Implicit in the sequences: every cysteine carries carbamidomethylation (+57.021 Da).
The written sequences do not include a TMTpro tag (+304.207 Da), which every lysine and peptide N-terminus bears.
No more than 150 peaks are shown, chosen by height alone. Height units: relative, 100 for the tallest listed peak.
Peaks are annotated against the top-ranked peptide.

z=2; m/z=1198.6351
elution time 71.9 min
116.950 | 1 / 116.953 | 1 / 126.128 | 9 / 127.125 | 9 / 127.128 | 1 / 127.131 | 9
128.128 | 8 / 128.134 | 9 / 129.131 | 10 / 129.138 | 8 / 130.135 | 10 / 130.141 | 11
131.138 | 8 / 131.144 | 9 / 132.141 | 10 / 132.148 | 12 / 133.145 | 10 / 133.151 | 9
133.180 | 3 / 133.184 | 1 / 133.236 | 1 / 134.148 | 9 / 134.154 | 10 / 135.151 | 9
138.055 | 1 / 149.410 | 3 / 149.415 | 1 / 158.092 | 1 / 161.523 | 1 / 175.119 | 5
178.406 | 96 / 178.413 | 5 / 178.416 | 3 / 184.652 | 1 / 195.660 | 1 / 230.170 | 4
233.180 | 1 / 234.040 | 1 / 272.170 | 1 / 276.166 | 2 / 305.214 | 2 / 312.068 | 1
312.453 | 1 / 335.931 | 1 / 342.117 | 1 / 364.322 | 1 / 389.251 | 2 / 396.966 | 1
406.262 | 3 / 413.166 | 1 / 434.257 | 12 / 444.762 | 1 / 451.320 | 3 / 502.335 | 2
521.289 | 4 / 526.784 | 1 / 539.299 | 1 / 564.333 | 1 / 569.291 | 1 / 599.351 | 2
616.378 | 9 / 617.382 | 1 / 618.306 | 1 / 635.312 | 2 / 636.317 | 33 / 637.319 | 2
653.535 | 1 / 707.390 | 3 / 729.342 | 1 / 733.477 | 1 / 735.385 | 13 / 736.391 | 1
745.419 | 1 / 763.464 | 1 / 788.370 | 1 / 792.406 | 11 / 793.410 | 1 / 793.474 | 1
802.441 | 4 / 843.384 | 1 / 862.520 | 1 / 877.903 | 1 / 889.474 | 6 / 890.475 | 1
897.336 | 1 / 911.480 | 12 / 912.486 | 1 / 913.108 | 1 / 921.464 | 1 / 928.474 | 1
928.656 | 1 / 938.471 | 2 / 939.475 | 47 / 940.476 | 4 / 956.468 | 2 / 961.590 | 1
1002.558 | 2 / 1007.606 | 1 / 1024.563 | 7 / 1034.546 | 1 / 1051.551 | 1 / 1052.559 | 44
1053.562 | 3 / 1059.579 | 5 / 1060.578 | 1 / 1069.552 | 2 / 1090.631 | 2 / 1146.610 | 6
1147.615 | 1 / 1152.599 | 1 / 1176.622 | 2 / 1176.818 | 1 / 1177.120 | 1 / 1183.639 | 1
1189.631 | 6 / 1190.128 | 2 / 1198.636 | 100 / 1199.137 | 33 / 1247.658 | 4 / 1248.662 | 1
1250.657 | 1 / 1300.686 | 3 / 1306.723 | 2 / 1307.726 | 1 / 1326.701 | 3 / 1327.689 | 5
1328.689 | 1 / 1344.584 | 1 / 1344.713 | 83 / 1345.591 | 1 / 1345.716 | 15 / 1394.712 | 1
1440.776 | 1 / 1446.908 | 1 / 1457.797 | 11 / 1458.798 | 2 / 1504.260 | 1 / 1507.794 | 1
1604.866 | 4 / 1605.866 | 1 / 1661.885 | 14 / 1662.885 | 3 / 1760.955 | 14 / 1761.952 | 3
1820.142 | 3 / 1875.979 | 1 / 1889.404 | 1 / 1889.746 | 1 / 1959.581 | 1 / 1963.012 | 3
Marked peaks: 175.119 (y1), 276.166 (y2), 389.251 (y3), 502.335 (y4), 616.378 (y5), 745.419 (y6), 802.441 (y7), 889.474 (y8), 1002.558 (y9), 1059.579 (y10), 1146.610 (y11), 1247.658 (y12), 1344.713 (y13), 1457.797 (y14), 1604.866 (y15), 1661.885 (y16), 1760.955 (y17), 1875.979 (y18), 1963.012 (y19), 434.257 (b1), 521.289 (b2), 636.317 (b3), 735.385 (b4), 792.406 (b5), 939.475 (b6), 1052.559 (b7), 1250.657 (b9), 1394.712 (b11), 1507.794 (b12), 158.092 (y1-NH3), 599.351 (y5-NH3), 1326.701 (y13-H2O), 1327.689 (y13-NH3), 1440.776 (y14-NH3), 618.306 (b3-H2O), 921.464 (b6-H2O), 1034.546 (b7-H2O), 406.262 (a1), 707.390 (a4), 911.480 (a6), 1024.563 (a7), 1189.631 (precursor-H2O++), 1198.636 (precursor++), 305.214 (intact tag), 126.128 (reporter), 127.125 (reporter), 127.128 (reporter), 127.131 (reporter), 128.128 (reporter), 128.134 (reporter), 129.131 (reporter), 129.138 (reporter), 130.135 (reporter), 130.141 (reporter), 131.138 (reporter), 131.144 (reporter), 132.141 (reporter), 132.148 (reporter), 133.145 (reporter), 133.151 (reporter), 134.148 (reporter), 134.154 (reporter), 135.151 (reporter), 617.382 (y5 isotope), 637.319 (b3 isotope), 736.391 (b4 isotope), 793.410 (b5 isotope), 890.475 (y8 isotope), 912.486 (a6 isotope), 940.476 (b6 isotope), 1053.562 (b7 isotope), 1060.578 (y10 isotope), 1147.615 (y11 isotope), 1190.128 (precursor-H2O++ isotope), 1199.137 (precursor++ isotope), 1248.662 (y12 isotope), 1328.689 (y13-NH3 isotope), 1345.716 (y13 isotope), 1458.798 (y14 isotope), 1605.866 (y15 isotope), 1662.885 (y16 isotope), 1761.952 (y17 isotope)
Rank 1: ESDVGFIPTSGLSGENLITR
Confidence: very strong
Precursor mass error: +0.0 ppm
Share of listed intensity explained: 80%
Cleavages seen: 19 of 19
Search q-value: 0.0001
Species: Homo sapiens
Measured neutral mass: 2395.256 Da
Order taken from the database: none

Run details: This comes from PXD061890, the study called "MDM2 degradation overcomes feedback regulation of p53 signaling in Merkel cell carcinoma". The biological material was derived from Homo sapiens. The peptides result from digestion with trypsin. Spectra from Orbitrap Fusion Lumos, fragmentation method HCD.